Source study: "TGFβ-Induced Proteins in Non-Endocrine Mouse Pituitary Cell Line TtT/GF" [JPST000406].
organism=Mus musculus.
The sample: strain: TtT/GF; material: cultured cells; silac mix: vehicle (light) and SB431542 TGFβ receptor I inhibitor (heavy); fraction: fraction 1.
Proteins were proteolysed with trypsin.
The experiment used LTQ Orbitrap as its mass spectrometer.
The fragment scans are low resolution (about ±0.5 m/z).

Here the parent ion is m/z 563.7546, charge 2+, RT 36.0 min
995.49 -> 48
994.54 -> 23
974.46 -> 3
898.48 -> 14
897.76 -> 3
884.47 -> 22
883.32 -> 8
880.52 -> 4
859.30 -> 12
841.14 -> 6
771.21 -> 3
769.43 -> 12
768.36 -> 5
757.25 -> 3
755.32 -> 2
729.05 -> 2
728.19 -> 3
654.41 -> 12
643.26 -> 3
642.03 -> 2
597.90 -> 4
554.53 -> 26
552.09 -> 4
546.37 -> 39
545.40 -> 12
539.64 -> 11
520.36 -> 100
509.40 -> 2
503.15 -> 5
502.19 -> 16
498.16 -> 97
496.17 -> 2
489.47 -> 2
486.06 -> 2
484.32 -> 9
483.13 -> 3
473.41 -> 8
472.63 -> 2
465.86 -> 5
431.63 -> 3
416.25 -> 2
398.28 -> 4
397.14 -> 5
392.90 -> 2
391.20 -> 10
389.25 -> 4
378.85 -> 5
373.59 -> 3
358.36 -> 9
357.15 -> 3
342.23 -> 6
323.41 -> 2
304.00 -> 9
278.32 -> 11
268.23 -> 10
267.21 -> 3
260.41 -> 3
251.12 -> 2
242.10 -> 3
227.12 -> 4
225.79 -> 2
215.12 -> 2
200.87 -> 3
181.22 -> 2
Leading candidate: MPEDGLSEDK(+6)
Estimated probability: 99%
PTMs: a heavy SILAC label on K10; Formula: C39[13C]6H73N11O20S; Monoisotopic mass: 1125.4955 Da; Precursor error: -0.8 ppm; Bonds covered: 8 of 9; Protein match: Caldesmon 1 (Cald1, E9QA15); Residues: 598-607; Taxon: Mus musculus
Assigned peaks:
- 251.12: y2-NH3
- 268.23: y2
- 358.36: b3
- 397.14: y3
- 484.32: y4
- 498.16: y9^2
- 643.26: b6
- 654.41: y6
- 769.43: y7
- 859.30: b8
- 880.52: y8-H2O
- 898.48: y8
- 974.46: b9
- 995.49: y9